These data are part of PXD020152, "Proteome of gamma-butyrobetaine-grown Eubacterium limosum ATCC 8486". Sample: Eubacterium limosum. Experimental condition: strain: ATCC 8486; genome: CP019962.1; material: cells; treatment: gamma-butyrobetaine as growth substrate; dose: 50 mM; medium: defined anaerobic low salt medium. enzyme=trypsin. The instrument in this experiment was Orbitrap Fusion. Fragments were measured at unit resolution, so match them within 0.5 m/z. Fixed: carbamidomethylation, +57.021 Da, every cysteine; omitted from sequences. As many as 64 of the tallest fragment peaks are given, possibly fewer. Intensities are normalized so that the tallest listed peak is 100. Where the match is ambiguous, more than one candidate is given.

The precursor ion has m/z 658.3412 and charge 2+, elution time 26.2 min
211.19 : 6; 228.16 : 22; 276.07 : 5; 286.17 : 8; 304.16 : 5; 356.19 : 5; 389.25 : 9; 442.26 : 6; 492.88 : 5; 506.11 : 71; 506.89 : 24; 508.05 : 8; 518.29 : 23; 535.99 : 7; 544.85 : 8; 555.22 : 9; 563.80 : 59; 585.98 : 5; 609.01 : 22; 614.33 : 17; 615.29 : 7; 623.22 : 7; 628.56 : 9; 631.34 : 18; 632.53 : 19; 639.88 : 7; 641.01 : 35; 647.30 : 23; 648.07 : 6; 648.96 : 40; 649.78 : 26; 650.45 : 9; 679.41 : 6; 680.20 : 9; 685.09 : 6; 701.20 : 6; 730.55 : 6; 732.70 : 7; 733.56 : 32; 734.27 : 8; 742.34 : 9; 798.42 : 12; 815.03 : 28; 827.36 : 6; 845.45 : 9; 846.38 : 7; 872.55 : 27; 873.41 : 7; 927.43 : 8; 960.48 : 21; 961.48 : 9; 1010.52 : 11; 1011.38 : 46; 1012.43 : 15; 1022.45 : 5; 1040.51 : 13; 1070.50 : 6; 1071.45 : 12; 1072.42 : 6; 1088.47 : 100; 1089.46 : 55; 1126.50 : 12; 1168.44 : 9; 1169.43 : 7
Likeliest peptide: VQQDDVIEIEK
Assignment confidence: firm
Also possible: none
Elemental formula: C56H94N14O22; Mass error: +0.9 ppm; Intensity explained: 43%; Bonds covered: 9 of 10; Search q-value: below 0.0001; From protein: Large ribosomal subunit protein bL21 (rplU, A0AAC9QWN6); Measured neutral mass: 1314.668 Da; Order taken from the database: E10-K11
Peak identities:
211.19 : 6 (b2-NH3); 228.16 : 22 (b2); 276.07 : 5 (y2); 286.17 : 8 (unknown); 304.16 : 5 (unknown); 356.19 : 5 (b3); 389.25 : 9 (y3); 442.26 : 6 (unknown); 492.88 : 5 (unknown); 506.11 : 71 (unknown); 506.89 : 24 (unknown); 508.05 : 8 (unknown); 518.29 : 23 (y4); 535.99 : 7 (unknown); 544.85 : 8 (y9++); 555.22 : 9 (unknown); 563.80 : 59 (unknown); 585.98 : 5 (unknown); 609.01 : 22 (y10++); 614.33 : 17 (y5-NH3); 615.29 : 7 (y5-NH3 isotope); 623.22 : 7 (unknown); 628.56 : 9 (unknown); 631.34 : 18 (y5); 632.53 : 19 (unknown); 639.88 : 7 (unknown); 641.01 : 35 (unknown); 647.30 : 23 (unknown); 648.07 : 6 (unknown); 648.96 : 40 (prec-H2O++); 649.78 : 26 (unknown); 650.45 : 9 (unknown); 679.41 : 6 (unknown); 680.20 : 9 (unknown); 685.09 : 6 (unknown); 701.20 : 6 (unknown); 730.55 : 6 (y6); 732.70 : 7 (unknown); 733.56 : 32 (unknown); 734.27 : 8 (unknown); 742.34 : 9 (unknown); 798.42 : 12 (b7); 815.03 : 28 (unknown); 827.36 : 6 (y7-H2O); 845.45 : 9 (y7); 846.38 : 7 (unknown); 872.55 : 27 (unknown); 873.41 : 7 (unknown); 927.43 : 8 (b8); 960.48 : 21 (y8); 961.48 : 9 (y8 isotope); 1010.52 : 11 (unknown); 1011.38 : 46 (unknown); 1012.43 : 15 (unknown); 1022.45 : 5 (b9-H2O); 1040.51 : 13 (b9); 1070.50 : 6 (y9-H2O); 1071.45 : 12 (y9-NH3); 1072.42 : 6 (y9-NH3 isotope); 1088.47 : 100 (y9); 1089.46 : 55 (y9 isotope); 1126.50 : 12 (unknown); 1168.44 : 9 (unknown); 1169.43 : 7 (unknown)